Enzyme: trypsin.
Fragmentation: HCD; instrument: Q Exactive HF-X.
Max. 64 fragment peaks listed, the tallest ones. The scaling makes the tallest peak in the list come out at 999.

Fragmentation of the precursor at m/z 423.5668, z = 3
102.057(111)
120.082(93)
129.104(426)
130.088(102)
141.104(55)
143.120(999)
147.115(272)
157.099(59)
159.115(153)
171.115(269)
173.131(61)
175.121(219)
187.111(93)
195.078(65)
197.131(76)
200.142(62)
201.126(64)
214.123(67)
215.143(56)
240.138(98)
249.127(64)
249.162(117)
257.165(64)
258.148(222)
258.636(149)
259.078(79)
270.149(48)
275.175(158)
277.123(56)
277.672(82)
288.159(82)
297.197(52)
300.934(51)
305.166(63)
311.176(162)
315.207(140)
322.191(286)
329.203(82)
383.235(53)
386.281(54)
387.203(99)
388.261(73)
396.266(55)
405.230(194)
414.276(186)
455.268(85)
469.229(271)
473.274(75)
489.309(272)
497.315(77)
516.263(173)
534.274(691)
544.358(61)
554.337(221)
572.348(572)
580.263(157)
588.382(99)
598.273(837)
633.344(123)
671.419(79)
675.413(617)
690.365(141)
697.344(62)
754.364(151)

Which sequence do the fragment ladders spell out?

With m/z 423.5668 and charge 3+, the precursor has a neutral mass of 1267.679 Da.

For the y series, read from the C-terminus and start from water plus a proton (19.018):
y1 175.121: +156.103 = R
y2 322.191: +147.070 = F
y3 469.229: +147.038 = M(+15.99)
y4 598.273: +129.044 = E
y5 697.344: +99.071 = V
y6 754.364: +57.020 = G
Interval from the last y ion to the full peptide (MH+): 514.32 = a gap (residues unknown)

b series, N-terminal residue first, counted from a proton (1.007):
b? 315.207: +314.200 = a gap (residues unknown)
b? 414.276: +99.069 = V
b? 572.348: +158.072 = a gap, perhaps A + S, or G + T
b? 671.419: +99.071 = V

Joining the ladders at b 414.276 and y 754.364: 101.05 = T

That gives (314.200 Da)VTGVEM[Oxidation]FR; these steps do not settle the rest.

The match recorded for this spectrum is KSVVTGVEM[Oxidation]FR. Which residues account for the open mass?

KSV weighs 314.195, for the gap of 314.200.
Peptide mass: 1267.659 Da (calculated).

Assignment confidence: 99%
Peak annotations: 102.06: immonium E, 120.08: immonium F, 175.12: y1, 240.14: internal VTG-H2O, 249.16: b5-H2O++, 258.15: internal VTG, 277.67: b6-H2O++, 297.20: b3-H2O, 305.17: y2-NH3, 315.21: b3, 322.19: y2, 386.28: a4, 396.27: b4-H2O, 405.23: y3-CH4SO, 414.28: b4, 469.23: y3, 497.32: b5-H2O, 534.27: y4-CH4SO, 554.34: b6-H2O, 572.35: b6, 580.26: y4-H2O, 598.27: y4, 633.34: y5-CH4SO, 671.42: b7, 690.37: y6-CH4SO, 697.34: y5, 754.36: y6